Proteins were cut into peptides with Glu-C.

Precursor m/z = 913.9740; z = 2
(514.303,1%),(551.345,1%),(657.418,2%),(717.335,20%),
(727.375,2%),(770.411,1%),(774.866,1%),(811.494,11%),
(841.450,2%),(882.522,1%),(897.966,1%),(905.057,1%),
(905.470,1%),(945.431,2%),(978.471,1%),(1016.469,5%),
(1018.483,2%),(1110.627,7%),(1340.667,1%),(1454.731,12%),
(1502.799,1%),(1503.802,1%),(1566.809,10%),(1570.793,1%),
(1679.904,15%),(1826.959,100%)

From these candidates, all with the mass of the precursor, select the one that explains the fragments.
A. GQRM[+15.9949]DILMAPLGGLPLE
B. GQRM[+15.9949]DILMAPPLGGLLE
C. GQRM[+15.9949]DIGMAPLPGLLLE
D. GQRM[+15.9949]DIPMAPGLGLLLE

The answer is D, GQRM[+15.9949]DIPMAPGLGLLLE. Matched b and y ions by option: 4 for A, 5 for B, 6 for C and 11 for D.

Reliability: 99%
Fragment annotation: 657.418 -> y6; 717.335 -> b6; 727.375 -> b14^2; 811.494 -> y8; 882.522 -> y9; 905.470 -> p-NH3^2; 945.431 -> b8; 1016.469 -> b9; 1110.627 -> y11; 1340.667 -> b13; 1566.809 -> b15; 1679.904 -> b16; 1826.959 -> p